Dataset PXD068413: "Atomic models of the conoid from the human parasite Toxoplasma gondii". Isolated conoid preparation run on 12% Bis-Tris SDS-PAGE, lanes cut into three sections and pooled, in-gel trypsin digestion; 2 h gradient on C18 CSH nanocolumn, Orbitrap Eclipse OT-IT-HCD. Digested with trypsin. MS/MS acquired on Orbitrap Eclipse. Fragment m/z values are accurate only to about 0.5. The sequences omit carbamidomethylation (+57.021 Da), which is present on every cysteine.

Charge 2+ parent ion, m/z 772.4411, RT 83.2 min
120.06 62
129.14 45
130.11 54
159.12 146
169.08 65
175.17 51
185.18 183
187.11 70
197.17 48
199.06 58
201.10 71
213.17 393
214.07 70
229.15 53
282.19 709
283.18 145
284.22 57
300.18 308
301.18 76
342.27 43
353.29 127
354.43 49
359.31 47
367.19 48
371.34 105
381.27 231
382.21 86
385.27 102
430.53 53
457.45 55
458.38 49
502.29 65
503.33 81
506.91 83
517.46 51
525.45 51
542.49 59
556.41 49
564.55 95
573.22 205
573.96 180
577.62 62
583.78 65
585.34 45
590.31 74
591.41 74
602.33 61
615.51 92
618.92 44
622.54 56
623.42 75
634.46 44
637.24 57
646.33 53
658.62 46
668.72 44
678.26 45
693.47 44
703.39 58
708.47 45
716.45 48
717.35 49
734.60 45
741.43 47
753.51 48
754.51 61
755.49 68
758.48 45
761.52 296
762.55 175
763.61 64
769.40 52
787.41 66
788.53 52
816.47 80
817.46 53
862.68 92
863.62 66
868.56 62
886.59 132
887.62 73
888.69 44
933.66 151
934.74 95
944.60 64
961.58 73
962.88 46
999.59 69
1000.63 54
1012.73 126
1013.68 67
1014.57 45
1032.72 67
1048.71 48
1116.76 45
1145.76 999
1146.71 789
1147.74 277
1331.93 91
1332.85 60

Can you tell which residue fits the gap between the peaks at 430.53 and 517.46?
The step is 86.93; serine (S) has residue mass 87.03 and matches it.

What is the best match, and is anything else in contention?
1. VLSVPDATPFSAVIK (confidence 0.99)

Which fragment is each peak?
{"y11": 1145.76, "y11 13C": 1146.71, "b3-H2O": 282.19, "b2": 213.17, "b3": 300.18, "y7": 761.52, "b4-H2O or y7 2+": 381.27, "a2": 185.18, "y7 13C": 762.55, "y9": 933.66, "a4": 371.34, "y9 13C": 934.74, "y11-H2O 2+": 564.55, "y8": 862.68, "y13": 1331.93, "imm. F": 120.06, "y13 13C": 1332.85, "y1-NH3": 130.11, "y4": 430.53, "y5": 517.46, "y10": 1048.71, "y3": 359.31, "y1-H2O": 129.14}